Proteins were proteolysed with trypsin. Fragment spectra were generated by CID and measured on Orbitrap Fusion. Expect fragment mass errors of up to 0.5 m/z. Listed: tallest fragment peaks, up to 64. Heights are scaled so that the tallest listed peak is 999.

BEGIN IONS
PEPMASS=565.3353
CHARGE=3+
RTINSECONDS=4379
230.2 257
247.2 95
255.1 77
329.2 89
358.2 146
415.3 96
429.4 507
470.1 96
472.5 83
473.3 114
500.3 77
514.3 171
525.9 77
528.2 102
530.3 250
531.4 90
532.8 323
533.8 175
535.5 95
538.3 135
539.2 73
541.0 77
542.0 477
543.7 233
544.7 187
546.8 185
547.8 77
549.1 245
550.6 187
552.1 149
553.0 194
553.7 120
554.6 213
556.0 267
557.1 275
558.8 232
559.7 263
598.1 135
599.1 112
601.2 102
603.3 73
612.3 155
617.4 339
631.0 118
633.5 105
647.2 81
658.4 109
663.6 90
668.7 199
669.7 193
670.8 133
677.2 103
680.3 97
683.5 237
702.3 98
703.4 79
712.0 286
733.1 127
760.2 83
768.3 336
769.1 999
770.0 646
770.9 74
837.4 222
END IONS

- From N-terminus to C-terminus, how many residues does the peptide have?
  Its length is 11 residues.

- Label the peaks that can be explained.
  329.2 = y3 +GPR, 612.3 = y5 +PW, 837.4 = y7 +PQ, 598.1 = y8++ +K[TMT6plex], 633.5 = y9++ +A, 358.2 = b1 +[TMT6plex]-Q, 500.3 = b3 +AA, 542.0 = b6++ +K[TMT6plex]PQ, 683.5 = b8++ +PW, 712.0 = b9++ +G, 255.1 = y2-NH3, 532.8 = b6-H2O++, 429.4 = b4++ or b2

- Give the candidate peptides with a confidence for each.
  [TMT6plex]-QAAK[TMT6plex]PQPWGPR (prob. 0.99)

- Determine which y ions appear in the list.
  y3, y5, y7, y8 and y9.

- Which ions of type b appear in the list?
  b1, b3, b6, b8 and b9.

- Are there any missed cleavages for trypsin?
  None.

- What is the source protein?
  Pericentrin (PCNT, O95613), residues 1508 to 1518.